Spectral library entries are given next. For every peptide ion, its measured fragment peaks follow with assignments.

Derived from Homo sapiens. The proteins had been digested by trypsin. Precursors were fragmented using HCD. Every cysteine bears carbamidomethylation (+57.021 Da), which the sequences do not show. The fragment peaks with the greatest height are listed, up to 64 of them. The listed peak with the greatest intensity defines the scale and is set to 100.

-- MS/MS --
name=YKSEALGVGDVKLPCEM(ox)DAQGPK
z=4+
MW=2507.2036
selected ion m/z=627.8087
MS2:
110.072: 7
123.264: 8
124.238: 7
128.776: 8
129.102: 100 "y1-H2O"
136.076: 12 "Imm-Y"
137.673: 8
141.386: 7
155.386: 7
159.378: 8
171.299: 8
180.626: 6
185.518: 7
202.601: 6
228.170: 15 "internal VK"
245.719: 6
292.169: 7 "b2"
299.827: 7
324.185: 7
393.187: 7
440.907: 8
441.472: 8
450.701: 8
503.800: 7
513.303: 44
519.264: 8
538.481: 8
574.734: 14 "y10++"
579.279: 24 "b5"
610.982: 8
615.315: 14 "y6"
623.005: 13
631.265: 9
636.300: 15
669.399: 10
695.325: 28 "y12++"
744.868: 15 "y13++"
749.382: 59 "b7"
798.880: 13
802.372: 18 "y14++"
802.860: 10
809.892: 10
830.887: 65 "y15++"
876.939: 9
908.930: 21 "y17++"
1084.473: 28 "y10-CH4SO"
1113.781: 8
1148.469: 93 "y10"
1261.571: 16 "y11"
1441.695: 10
1474.977: 9
1977.978: 8
Confidence: 99%

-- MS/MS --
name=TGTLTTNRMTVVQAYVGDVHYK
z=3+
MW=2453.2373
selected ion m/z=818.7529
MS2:
110.071: 5 "Imm-H"
129.102: 7 "y1-H2O"
130.086: 4 "y1-NH3"
136.076: 10 "Imm-Y"
147.112: 5 "y1"
159.076: 6 "b2"
185.165: 5
228.135: 17 "internal VQ"
242.113: 12 "b3-H2O"
260.125: 15 "b3"
299.170: 10 "internal VQA"
301.129: 6 "internal HY"
310.176: 23 "y2"
327.203: 13 "internal VVQ"
345.217: 4
355.199: 9 "b4-H2O"
363.165: 4 "internal QAY"
373.209: 5 "b4"
438.233: 4
447.235: 20 "y3"
456.243: 7 "b5-H2O"
530.267: 11 "b10-H2O++"
539.279: 7
539.774: 4
546.303: 39 "y4"
570.796: 7
572.245: 6
579.802: 13 "b11-H2O++"
581.292: 6 "y10-H2O++"
581.784: 6 "y10-NH3++"
588.804: 10 "b11++"
629.334: 5 "b12-H2O++"
638.341: 6 "b12++"
639.828: 5 "y11++"
661.331: 16 "y5"
671.315: 8
693.362: 8 "b13-H2O++"
702.375: 8 "b13++"
718.352: 100 "y6"
728.882: 9 "b14-H2O++"
729.381: 11 "b14-NH3++"
737.888: 20 "b14++"
802.419: 5
810.417: 5 "b15-H2O++"
845.443: 6 "b8"
930.479: 5
976.488: 7 "b9"
980.483: 78 "y8"
990.997: 5 "y17++"
991.504: 8 "y17++ isotope"
1031.533: 6
1033.508: 4 "y9-H2O"
1041.525: 10 "y18++"
1051.520: 60 "y9"
1077.529: 14 "b10"
1078.548: 9
1148.600: 5 "y20++"
1161.568: 5 "y10-H2O"
1162.557: 20 "y10-NH3"
1176.605: 30 "b11"
1179.578: 22 "y10"
1275.677: 22 "b12"
1278.652: 10 "y11"
1403.736: 4 "b13"
Confidence: 99%

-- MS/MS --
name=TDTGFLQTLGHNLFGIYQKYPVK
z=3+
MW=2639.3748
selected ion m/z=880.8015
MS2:
189.087: 30 "a2"
195.088: 9 "internal GH"
217.082: 74 "b2"
219.081: 20
256.093: 11
276.101: 31
288.136: 9 "internal TGF-H2O"
292.128: 27 "internal YQ"
300.120: 11 "b3-H2O"
306.145: 29 "internal TGF"
343.196: 11 "internal LQT"
343.234: 100 "y3"
357.140: 20 "b4-H2O"
361.190: 25
375.152: 11 "b4"
422.217: 11 "internal LGHN"
451.230: 12
452.248: 10
476.214: 12
504.211: 23 "b5-H2O"
506.299: 52 "y4"
522.221: 20 "b5"
564.320: 24
634.294: 10
634.393: 10 "y5"
635.302: 21 "b6"
638.324: 23
736.412: 9
753.387: 12
762.450: 12 "y6"
793.389: 28 "b15-NH3++"
803.940: 9 "y13++"
804.443: 20
832.446: 10 "y14++"
889.497: 23
892.452: 29
900.456: 23
925.513: 37 "y7"
939.523: 33 "y16++"
986.554: 11
994.541: 11 "y17-H2O++"
995.040: 32 "y17-NH3++"
1003.543: 24 "y17++"
1039.536: 31
1060.093: 34 "y18++"
1081.574: 10
1095.627: 51 "y9"
1126.552: 31
1127.569: 26
1162.132: 10 "y20++"
1162.641: 24 "y20++ isotope"
1163.127: 19
1169.642: 11
1212.673: 10 "y21++"
1213.161: 19
1240.591: 34
1242.687: 38 "y10"
1371.637: 24
1372.642: 31
1469.823: 29 "y12"
1541.728: 12
1542.755: 10
1543.738: 10
1664.892: 20
Confidence: 99%

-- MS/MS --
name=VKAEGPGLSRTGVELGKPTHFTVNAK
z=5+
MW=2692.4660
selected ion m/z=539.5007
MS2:
120.081: 9 "Imm-F"
127.086: 5 "internal GP-CO"
129.102: 100 "y1-H2O"
130.086: 6 "y1-NH3"
147.113: 7 "y1"
155.082: 7 "internal GP"
157.097: 2 "internal GV"
173.092: 17 "internal AE-CO"
183.149: 3
186.124: 13 "internal GK"
200.140: 3 "y2-H2O"
201.087: 9 "internal AE"
201.123: 3 "y2-NH3"
211.143: 2 "b2-NH3"
212.103: 4 "internal GPG"
218.150: 6 "y2"
228.134: 4
228.170: 8 "b2"
258.108: 2 "internal AEG"
297.191: 2
299.207: 4 "b3"
315.165: 3 "y3-NH3"
332.193: 5 "y3"
357.177: 3
386.203: 2 "internal KAEG"
408.721: 7 "y7++"
431.260: 5 "y4"
442.223: 2
475.258: 2
485.271: 2 "b5"
507.771: 12 "y9++"
527.783: 3
532.308: 11 "y5"
553.057: 6
553.308: 5
563.818: 2
577.317: 5 "b12++"
600.328: 5 "y11++"
626.850: 3 "b13++"
641.837: 4
648.021: 4 "y18+++"
656.873: 3 "y12++"
679.378: 11 "y6"
691.376: 4 "b14++"
694.292: 2
699.382: 2
704.721: 6 "y20+++"
705.391: 9
737.403: 2
750.073: 2
750.738: 3
756.080: 5 "y22+++"
793.086: 2
797.387: 2
800.424: 2
816.434: 6 "y7"
913.500: 2
917.480: 4 "y8"
954.495: 5
1014.537: 15 "y9"
1025.534: 2
1067.570: 2
1124.599: 4
1252.686: 3
Confidence: 99%